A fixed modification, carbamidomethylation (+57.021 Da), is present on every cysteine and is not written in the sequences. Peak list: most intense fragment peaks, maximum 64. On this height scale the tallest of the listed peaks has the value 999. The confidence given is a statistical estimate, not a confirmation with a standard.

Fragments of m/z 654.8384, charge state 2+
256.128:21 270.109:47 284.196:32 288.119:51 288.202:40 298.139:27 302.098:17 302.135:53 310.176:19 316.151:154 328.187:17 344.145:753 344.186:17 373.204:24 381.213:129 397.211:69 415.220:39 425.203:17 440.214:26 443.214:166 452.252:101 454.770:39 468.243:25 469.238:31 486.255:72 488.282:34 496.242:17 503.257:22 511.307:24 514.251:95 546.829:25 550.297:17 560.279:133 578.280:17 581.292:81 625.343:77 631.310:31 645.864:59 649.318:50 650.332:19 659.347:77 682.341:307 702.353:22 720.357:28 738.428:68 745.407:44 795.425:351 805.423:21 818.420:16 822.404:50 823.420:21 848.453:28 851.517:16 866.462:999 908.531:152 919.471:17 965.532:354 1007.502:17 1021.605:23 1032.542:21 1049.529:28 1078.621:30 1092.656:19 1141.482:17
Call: DDLVALTEAYAK (almost certain, 99%)
Modified residues: none; Formula: C58H93N13O21; Mass error: +1.0 ppm; Cleavages seen: 8 of 11; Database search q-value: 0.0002; Protein's organism: Myxococcus xanthus; Neutral mass: 1307.662 Da; Peptide ends: one end was not made by the enzyme; Residues the ladder does not order: Y10-K12
Assignments:
284.196  internal LVA
302.135  internal TEA
316.151  a3
328.187  internal DLV
344.145  b3
381.213  y3
415.220  a4
425.203  b4-H2O
443.214  b4
452.252  y4
486.255  a5
496.242  b5-H2O
514.251  b5
581.292  y5
682.341  y6
795.425  y7
848.453  y8-H2O
866.462  y8
965.532  y9
1078.621  y10

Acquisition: The analysed material came from Myxococcus xanthus DK 1622. Sample conditions: strain: DK1622 background; material: cells. The peptides come from proteins digested with trypsin. Acquisition: HCD on Orbitrap Exploris 480.